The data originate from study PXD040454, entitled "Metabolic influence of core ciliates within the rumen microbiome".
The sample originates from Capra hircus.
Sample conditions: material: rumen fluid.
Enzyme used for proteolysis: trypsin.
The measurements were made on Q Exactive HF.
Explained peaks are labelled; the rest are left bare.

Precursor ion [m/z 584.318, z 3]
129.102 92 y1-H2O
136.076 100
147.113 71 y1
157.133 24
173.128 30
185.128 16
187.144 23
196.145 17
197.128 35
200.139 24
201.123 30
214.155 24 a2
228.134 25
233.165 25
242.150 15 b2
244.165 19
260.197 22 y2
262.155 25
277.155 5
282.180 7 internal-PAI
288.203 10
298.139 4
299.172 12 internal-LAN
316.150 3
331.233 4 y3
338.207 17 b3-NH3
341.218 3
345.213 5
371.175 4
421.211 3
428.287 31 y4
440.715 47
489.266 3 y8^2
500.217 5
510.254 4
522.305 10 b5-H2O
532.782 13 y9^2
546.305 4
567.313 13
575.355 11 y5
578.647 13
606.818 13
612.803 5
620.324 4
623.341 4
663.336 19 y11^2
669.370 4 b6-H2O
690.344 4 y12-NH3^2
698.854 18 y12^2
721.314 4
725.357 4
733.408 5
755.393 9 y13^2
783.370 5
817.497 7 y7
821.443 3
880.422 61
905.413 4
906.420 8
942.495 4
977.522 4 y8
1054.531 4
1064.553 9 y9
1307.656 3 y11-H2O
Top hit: QLLANFSC[Carbamidomethyl]NKFPAIK
Probability correct: 0.99
Formula: C80H127N21O21S
Bond coverage: 11 of 14
Residues the ladder does not order: Q1-L2, N5-F6, N9-K10